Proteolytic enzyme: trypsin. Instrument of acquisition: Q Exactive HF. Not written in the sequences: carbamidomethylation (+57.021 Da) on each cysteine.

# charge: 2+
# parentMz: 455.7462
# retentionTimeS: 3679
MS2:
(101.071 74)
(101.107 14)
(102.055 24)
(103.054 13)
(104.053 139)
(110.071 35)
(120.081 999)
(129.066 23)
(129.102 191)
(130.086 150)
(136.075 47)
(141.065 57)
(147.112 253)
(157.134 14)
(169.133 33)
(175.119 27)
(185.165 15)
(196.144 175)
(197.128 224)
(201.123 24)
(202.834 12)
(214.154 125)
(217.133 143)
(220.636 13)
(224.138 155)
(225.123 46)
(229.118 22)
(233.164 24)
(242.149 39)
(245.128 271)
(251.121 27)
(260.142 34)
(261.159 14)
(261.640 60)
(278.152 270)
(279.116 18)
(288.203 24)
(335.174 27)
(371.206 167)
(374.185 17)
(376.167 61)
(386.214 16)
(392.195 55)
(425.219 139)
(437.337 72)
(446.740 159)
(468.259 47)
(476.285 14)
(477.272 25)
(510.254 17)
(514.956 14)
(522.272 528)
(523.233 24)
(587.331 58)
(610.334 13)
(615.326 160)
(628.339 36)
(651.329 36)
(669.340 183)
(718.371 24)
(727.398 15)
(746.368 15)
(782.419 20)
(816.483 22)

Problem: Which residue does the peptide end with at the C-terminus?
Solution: Lysine (K)

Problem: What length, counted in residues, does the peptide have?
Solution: 7 amino acid residues.

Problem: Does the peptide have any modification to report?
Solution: No modifications to list.

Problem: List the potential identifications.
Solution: QLFPFMK, high

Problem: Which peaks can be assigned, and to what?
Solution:
| m/z | ion |
|---|---|
| 101.071 | a1 |
| 101.107 | immonium K |
| 104.053 | immonium M |
| 120.081 | immonium F |
| 129.102 | y1-H2O |
| 130.086 | y1-NH3 |
| 147.112 | y1 |
| 214.154 | a2 |
| 217.133 | internal FP-CO |
| 224.138 | b2-H2O |
| 225.123 | b2-NH3 |
| 233.164 | internal LF-CO |
| 242.149 | b2 |
| 245.128 | internal FP |
| 251.121 | internal FM-CO |
| 260.142 | y2-H2O |
| 261.159 | internal LF |
| 261.640 | y4²⁺ |
| 278.152 | y2 |
| 279.116 | internal FM |
| 335.174 | y5²⁺ |
| 371.206 | b3-H2O |
| 376.167 | internal PFM |
| 392.195 | internal FPF |
| 425.219 | y3 |
| 446.740 | p-H2O²⁺ |
| 468.259 | b4-H2O |
| 522.272 | y4 |
| 523.233 | internal FPFM |
| 615.326 | b5-H2O |
| 669.340 | y5 |
| 746.368 | b6-H2O |
| 782.419 | y6 |

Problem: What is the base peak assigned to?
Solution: m/z 120.081, ion immonium F, the immonium ion of phenylalanine.

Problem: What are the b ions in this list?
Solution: b2.

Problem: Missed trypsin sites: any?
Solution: No site was missed.